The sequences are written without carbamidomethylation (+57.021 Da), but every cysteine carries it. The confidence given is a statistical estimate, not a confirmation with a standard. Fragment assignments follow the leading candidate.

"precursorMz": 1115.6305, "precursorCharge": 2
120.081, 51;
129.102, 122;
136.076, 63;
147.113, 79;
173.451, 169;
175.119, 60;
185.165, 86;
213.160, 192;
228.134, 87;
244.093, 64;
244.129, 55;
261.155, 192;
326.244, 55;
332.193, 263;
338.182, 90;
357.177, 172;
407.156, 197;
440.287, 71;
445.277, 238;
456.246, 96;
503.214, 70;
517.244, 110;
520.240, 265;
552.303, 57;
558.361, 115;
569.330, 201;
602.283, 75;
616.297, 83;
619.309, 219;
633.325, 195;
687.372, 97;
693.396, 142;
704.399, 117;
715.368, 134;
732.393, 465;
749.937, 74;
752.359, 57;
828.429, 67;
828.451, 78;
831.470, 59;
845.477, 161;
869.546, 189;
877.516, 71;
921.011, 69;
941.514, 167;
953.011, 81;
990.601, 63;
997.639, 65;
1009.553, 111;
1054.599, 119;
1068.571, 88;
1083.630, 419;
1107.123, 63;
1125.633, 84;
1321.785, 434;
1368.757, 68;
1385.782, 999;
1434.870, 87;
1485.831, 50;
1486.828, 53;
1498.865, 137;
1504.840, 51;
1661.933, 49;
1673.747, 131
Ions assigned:
147.11  y1
261.16  y2
332.19  y3
445.28  y4
558.36  y5
869.55  y8
997.64  y9
1385.78  y13
693.40  y13^2
1498.87  y14
749.94  y14^2
1661.93  y15
831.47  y15^2
953.01  y17^2
1009.55  y18^2
213.16  b2
326.24  b3
440.29  b4
569.33  b5
732.39  b6
845.48  b7
129.10  y1-H2O
244.13  y2-NH3
1321.79  y13-CH4SO
1368.76  y13-NH3
1434.87  y14-CH4SO
921.01  y17-CH4SO^2
552.30  b5-NH3
715.37  b6-NH3
828.45  b7-NH3
1068.57  b10-H2O
185.17  a2
704.40  a6
1083.63  precursor-CH4SO^2
1107.12  precursor-NH3^2
228.13  int IN
244.09  int NE
357.18  int INE
407.16  int NEY
456.25  int VINE
517.24  int PSGM[+15.9949]K
520.24  int INEY
136.08  imm(Y)
Call: LVINEYLPSGM[+15.9949]KPTIIIANK (0.99)
Elemental formula: C102H172N24O29S
Precursor error: +1.0 ppm
From protein: DNA-directed RNA polymerase subunit beta' (rpoC, A0AA86AKX5)
Observed mass: 2229.246 Da

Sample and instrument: Organisms in this study: Sulfurospirillum multivorans and Sulfurospirillum cavolei NBRC 109482. Cells lysed by bead mill; crude extract run briefly into SDS gel, band excised, reduced, alkylated, trypsin digested, ZipTip desalted; nano-LC C18 90 min gradient, Orbitrap Fusion DDA with HCD. Experimental condition: material: cells; extract: crude extract, short SDS gel cleanup. The protease used was trypsin. Precursors were fragmented using HCD; instrument: Orbitrap Fusion.